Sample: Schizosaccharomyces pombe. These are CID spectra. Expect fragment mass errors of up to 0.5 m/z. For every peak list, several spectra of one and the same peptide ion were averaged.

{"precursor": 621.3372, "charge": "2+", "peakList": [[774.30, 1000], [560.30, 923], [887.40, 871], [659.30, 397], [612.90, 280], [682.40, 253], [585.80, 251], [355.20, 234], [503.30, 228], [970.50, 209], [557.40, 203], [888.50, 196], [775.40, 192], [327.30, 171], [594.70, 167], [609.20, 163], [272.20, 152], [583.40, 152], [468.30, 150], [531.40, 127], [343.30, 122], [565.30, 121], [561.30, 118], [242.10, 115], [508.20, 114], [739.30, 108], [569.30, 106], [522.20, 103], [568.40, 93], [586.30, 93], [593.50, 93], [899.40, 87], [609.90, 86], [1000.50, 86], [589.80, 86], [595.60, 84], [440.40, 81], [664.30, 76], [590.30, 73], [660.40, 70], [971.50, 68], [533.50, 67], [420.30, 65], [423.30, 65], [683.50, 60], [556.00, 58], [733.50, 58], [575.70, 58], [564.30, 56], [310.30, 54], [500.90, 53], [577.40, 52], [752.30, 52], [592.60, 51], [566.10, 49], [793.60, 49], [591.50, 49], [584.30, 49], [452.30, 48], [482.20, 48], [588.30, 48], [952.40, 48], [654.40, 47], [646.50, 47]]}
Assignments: y2 (272.20) | y3 (343.30) | y4 (503.30) | y5 (560.30) | y6 (659.30) | y7 (774.30) | y8 (887.40) | y9 (1000.50) | y9 2+ (500.90) | b3 (242.10) | b4 (355.20) | b5 (468.30) | b6 (583.40) | b7 (682.40) | b8 (739.30) | b9 (899.40) | b10 (970.50) | b6-H2O (565.30) | b7-H2O (664.30) | b10-H2O (952.40) | a4 (327.30) | a5 (440.40) | a7 (654.40) | y5 M+1 (561.30) | b6 M+1 (584.30) | y6 M+1 (660.40) | b7 M+1 (683.50) | y7 M+1 (775.40) | y8 M+1 (888.50) | b10 M+1 (971.50)
Assignment: IGAILDVGC[+57.0215]APR
Match confidence: almost certain, 99%
Intensity explained: 68%
Bonds covered: 8 of 11
Source protein: Importin subunit alpha-2 (imp1, O94374)
Location: 283-294
Taxon: Schizosaccharomyces pombe
Residues whose order the peaks leave open: I1-A3, P11-R12